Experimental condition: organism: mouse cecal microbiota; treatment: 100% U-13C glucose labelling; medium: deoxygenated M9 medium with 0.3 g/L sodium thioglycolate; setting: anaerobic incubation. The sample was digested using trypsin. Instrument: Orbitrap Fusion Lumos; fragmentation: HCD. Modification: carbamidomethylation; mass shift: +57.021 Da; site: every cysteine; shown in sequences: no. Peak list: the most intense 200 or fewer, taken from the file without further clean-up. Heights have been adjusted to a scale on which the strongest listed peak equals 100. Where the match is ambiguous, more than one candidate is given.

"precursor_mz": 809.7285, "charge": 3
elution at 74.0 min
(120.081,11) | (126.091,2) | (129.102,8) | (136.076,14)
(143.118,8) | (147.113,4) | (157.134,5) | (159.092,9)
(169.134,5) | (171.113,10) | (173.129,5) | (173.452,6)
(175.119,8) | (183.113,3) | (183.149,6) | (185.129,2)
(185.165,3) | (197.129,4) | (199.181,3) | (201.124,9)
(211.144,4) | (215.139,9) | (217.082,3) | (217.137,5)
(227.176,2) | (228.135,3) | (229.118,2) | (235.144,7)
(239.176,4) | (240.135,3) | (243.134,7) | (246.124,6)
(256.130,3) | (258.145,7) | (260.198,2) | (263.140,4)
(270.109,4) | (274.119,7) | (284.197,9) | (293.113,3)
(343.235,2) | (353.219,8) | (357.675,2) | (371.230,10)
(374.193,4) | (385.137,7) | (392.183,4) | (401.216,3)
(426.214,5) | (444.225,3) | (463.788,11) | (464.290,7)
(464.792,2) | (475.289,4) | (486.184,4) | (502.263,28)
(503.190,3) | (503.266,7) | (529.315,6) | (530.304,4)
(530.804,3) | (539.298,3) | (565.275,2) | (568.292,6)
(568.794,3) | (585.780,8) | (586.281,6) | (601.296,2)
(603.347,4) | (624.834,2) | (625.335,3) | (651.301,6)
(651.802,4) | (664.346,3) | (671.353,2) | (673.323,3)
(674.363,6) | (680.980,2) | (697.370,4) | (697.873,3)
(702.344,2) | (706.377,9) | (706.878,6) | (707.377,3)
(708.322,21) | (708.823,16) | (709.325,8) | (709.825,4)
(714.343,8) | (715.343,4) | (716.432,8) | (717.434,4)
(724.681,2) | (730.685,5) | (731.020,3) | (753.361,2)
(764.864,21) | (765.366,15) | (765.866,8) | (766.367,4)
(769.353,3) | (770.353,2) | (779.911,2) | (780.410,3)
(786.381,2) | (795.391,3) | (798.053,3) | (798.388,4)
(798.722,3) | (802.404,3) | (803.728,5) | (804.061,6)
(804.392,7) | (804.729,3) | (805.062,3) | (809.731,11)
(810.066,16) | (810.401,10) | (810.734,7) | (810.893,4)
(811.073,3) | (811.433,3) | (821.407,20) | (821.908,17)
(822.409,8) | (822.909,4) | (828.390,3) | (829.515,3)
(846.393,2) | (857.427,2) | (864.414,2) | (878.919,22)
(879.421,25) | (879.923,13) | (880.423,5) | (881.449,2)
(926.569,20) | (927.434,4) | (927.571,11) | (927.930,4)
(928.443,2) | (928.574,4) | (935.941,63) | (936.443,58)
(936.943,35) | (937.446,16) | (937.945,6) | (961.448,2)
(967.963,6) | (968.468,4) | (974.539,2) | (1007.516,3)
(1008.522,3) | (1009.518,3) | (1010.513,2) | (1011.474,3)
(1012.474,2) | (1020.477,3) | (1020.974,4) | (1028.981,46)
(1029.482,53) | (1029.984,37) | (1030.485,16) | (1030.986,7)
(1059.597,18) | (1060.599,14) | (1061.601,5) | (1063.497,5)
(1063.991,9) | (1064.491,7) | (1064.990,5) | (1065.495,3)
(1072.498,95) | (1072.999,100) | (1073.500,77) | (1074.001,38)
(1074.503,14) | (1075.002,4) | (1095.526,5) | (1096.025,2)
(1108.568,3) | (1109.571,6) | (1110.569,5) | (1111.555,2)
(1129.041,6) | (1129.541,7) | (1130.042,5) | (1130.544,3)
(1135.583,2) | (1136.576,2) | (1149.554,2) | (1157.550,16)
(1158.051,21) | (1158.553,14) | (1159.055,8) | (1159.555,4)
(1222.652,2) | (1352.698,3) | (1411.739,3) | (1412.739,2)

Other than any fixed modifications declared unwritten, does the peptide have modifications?
No reportable modification.

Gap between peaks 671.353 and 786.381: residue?
Delta = 115.028; match: aspartate (D) (residue mass 115.027).

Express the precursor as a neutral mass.
With 1.00728 as the proton mass, (m/z − 1.00728) × 3 = 2426.164 Da.

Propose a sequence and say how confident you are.
* LGISWNDLINMGRENPDTPER, near certain, 99%

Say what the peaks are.
175.119  y1
401.216  y3
502.263  y4
714.343  y6
357.675  y6++
828.390  y7
585.780  y10++
651.301  y11++
708.322  y12++
764.864  y13++
821.407  y14++
878.919  y15++
935.941  y16++
1028.981  y17++
1072.498  y18++
1129.041  y19++
1157.550  y20++
171.113  b2
284.197  b3
371.230  b4
671.353  b6
786.381  b7
857.427  b15++
1095.526  y9-H2O
927.434  y16-NH3++
1020.477  y17-NH3++
1063.497  y18-H2O++
1063.991  y18-NH3++
353.219  b4-H2O
539.298  b5-H2O
769.353  b7-NH3
881.449  b8-H2O
1109.571  b10-NH3
143.118  a2
343.235  a4
803.728  parent-H2O+++
809.731  parent+++
173.129  internal IS-CO
183.113  internal IS-H2O
199.181  internal LI-CO
201.124  internal IS
217.082  internal DT
227.176  internal LI
228.135  internal IN
229.118  internal DL
240.135  internal GIS-H2O
246.124  internal SW-CO
258.145  internal GIS
274.119  internal SW
444.225  internal GISW
503.190  internal SWND
159.092  imm(W)
503.266  y4 isotope
586.281  y10++ isotope
651.802  y11++ isotope
708.823  y12++ isotope
709.325  y12++ 2nd isotope
709.825  y12++ 3rd isotope
715.343  y6 isotope
765.366  y13++ isotope
765.866  y13++ 2nd isotope
766.367  y13++ 3rd isotope
770.353  b7-NH3 isotope
804.061  parent-H2O+++ isotope
804.392  parent-H2O+++ 2nd isotope
804.729  parent-H2O+++ 3rd isotope
810.066  parent+++ isotope
810.401  parent+++ 2nd isotope
810.734  parent+++ 3rd isotope
821.908  y14++ isotope
822.409  y14++ 2nd isotope
822.909  y14++ 3rd isotope
879.421  y15++ isotope
879.923  y15++ 2nd isotope
880.423  y15++ 3rd isotope
927.930  y16-NH3++ isotope
936.443  y16++ isotope
936.943  y16++ 2nd isotope
937.446  y16++ 3rd isotope
1020.974  y17-NH3++ isotope
1029.482  y17++ isotope
1029.984  y17++ 2nd isotope
1030.485  y17++ 3rd isotope
1064.491  y18-NH3++ isotope
1064.990  y18-NH3++ 2nd isotope
1065.495  y18-NH3++ 3rd isotope
1072.999  y18++ isotope
1073.500  y18++ 2nd isotope
1074.001  y18++ 3rd isotope
1110.569  b10-NH3 isotope
1129.541  y19++ isotope
1130.042  y19++ 2nd isotope
1130.544  y19++ 3rd isotope
1158.051  y20++ isotope
1158.553  y20++ 2nd isotope
1159.055  y20++ 3rd isotope

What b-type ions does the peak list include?
b2, b3, b4, b6, b7 and b15.

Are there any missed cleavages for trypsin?
Number missed: 1, directly after R13.

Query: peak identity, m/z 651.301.
m/z 651.301 is identified as y11++, representing the last 11 residues (MGRENPDTPER), charge 2+.

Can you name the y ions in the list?
y1, y3, y4, y6, y7, y10, y11, y12, y13, y14, y15, y16, y17, y18, y19 and y20.